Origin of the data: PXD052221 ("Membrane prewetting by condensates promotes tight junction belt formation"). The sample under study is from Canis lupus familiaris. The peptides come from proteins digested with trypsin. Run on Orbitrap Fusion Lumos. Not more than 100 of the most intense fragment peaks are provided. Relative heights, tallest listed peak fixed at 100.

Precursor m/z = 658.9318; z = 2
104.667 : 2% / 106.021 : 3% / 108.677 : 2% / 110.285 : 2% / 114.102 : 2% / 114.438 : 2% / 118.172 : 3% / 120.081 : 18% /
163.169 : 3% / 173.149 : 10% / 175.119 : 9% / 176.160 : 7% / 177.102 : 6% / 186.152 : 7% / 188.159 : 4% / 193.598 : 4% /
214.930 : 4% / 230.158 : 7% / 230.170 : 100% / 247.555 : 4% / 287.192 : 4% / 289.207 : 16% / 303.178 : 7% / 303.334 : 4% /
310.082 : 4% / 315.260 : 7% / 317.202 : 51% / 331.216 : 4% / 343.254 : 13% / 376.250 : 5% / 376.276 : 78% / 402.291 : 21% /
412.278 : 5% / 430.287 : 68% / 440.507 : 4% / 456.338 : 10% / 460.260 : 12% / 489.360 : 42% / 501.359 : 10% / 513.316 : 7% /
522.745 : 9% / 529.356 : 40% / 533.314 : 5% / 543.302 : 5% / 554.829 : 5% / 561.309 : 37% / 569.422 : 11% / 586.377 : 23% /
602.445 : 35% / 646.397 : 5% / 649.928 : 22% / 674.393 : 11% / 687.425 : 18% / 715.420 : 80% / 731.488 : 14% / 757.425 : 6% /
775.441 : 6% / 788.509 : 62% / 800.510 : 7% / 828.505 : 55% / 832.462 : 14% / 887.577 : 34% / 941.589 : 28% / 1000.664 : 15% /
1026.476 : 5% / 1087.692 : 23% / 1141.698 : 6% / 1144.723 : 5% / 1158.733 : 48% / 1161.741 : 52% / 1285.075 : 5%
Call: [+229.1629]-SLVGEIIK[+229.1629]
Reliability: 0.99
Modified residues: a TMT 6/10/11-plex tag on the N-terminus and a TMT 6/10/11-plex tag on K8
Chemical formula: C55[13C]8H111N11[15N]2O16
Theoretical neutral mass: 1315.8481 Da
Error: +0.7 ppm
Share of listed intensity explained: 65%
Cleavages seen: 7 of 7
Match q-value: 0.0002
Protein: Nucleoside diphosphate kinase A (NME1, Q50KA9)
Position in protein: 19-26
Protein's organism: Canis lupus
Observed mass: 1315.849 Da
Stretches of unproven order: none
What each peak is:
- cleaved tag, 230.170
- a(1), 289.207
- b(1), 317.202
- y(1), 376.276
- a(2), 402.291
- b(2)-H2O, 412.278
- b(2), 430.287
- y(2), 489.360
- a(3), 501.359
- b(3), 529.356
- b(4), 586.377
- y(3), 602.445
- prec-H2O²⁺, 649.928
- a(5), 687.425
- b(5), 715.420
- y(4), 731.488
- y(5), 788.509
- a(6), 800.510
- b(6), 828.505
- y(6), 887.577
- b(7), 941.589
- y(7), 1000.664